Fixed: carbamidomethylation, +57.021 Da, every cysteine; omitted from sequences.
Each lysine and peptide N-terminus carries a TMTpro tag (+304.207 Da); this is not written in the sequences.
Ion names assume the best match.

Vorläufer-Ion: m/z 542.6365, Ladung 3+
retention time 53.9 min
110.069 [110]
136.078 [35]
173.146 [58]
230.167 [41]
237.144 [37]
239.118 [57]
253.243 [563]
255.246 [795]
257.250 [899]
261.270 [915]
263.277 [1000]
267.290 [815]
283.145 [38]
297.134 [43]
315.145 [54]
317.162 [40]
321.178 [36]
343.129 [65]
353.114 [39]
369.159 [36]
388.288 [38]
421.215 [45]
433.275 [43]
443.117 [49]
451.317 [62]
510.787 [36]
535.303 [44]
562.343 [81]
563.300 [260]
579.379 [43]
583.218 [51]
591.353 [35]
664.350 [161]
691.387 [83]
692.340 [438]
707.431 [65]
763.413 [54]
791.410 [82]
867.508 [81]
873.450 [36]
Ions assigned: y1 = 451.317 | a2 = 535.303 | y2-NH3 = 562.343 | b2 = 563.300 | y2 = 579.379 | a3 = 664.350 | b3 = 692.340 | y3 = 707.431 | a4 = 763.413 | b4 = 791.410
Shortlist:
1. EEEVQQQK (very high, 99%)
PTMs: only the fixed ones
Molecular formula: C57[13C]14H118N14[15N]4O24
Theoretical neutral mass: 1624.8917 Da
Explained intensity: 17%
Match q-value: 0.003
Observed mass: 1624.888 Da
Stretches of unproven order: E1-E2

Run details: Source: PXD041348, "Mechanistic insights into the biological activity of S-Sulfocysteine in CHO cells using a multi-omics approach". Source organism: Cricetulus griseus. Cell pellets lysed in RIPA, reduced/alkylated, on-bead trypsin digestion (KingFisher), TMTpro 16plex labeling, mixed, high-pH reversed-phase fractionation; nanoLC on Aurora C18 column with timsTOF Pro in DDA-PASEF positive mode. Sample details: run type: fraction series; strain: CHO-K1 GS; material: cells; extract: tryptic peptides, high pH reversed-phase fraction; fraction: fraction 1. The digestion used trypsin. Acquired on timsTOF Pro.